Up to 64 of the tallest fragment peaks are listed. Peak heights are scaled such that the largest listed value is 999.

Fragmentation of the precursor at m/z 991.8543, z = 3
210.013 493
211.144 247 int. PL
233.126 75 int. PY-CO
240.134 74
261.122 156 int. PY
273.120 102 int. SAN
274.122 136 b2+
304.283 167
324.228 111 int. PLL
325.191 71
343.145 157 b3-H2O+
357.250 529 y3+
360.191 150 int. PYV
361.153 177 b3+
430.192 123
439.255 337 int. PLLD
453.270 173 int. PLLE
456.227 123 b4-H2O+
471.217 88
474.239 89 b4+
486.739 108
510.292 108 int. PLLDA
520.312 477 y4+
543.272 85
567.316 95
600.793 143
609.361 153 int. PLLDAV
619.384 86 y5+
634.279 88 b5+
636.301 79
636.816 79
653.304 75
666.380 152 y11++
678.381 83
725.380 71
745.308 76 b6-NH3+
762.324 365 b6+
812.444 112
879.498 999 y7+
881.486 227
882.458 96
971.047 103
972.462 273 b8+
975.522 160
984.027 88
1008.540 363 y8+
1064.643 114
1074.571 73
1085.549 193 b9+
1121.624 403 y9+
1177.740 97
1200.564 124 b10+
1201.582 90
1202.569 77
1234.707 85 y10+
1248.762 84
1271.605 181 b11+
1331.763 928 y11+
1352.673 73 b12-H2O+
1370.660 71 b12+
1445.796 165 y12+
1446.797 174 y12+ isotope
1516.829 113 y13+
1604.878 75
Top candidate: LC[+57.0215]SLC[+57.0215]QPLLDAVSANPLLEPYVYPLK
Conf.: confident, 99%
Monoisotopic mass: 2972.5391 Da; Intensity explained: 72%; Source protein: Putative eukaryotic initiation factor-3 subunit 10 (TGGT1_201680, S7WB14)

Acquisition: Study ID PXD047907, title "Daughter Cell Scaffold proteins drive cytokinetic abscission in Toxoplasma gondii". This sample is of Toxoplasma gondii GT1 origin. Conditions of this sample: material: tachyzoites. Enzyme: trypsin. Acquisition instrument: Q Exactive.